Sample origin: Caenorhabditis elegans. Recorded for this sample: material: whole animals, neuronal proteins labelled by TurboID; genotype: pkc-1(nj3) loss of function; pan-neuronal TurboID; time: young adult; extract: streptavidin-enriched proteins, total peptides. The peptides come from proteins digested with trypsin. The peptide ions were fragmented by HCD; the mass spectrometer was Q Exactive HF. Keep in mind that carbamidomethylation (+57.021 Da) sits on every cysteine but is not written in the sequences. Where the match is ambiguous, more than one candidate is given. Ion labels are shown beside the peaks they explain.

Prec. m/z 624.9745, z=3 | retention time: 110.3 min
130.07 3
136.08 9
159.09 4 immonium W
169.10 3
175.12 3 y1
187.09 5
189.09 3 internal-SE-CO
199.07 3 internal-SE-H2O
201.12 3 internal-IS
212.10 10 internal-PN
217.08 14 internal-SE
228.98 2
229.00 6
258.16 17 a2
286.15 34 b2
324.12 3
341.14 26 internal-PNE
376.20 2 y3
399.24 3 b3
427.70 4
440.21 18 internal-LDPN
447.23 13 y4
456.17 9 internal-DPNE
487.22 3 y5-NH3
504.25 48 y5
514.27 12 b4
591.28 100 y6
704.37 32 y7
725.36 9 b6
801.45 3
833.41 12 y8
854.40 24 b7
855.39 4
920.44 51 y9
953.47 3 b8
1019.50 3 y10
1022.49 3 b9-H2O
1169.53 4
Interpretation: VWLDPNEVSEISGANSR (0.99)
Mods: none | Chemical formula: C80H125N23O29 | Theoretical neutral mass: 1871.9014 Da | Mass error: +0.2 ppm | Matched intensity: 91% | Backbone bonds with an ion: 13 of 16 | Source protein: Large ribosomal subunit protein eL19 (rpl-19, O02639) | Location: 22-38 | Protein's organism: Caenorhabditis elegans | Residues whose order the peaks leave open: V1-W2, P5-N6, N15-S16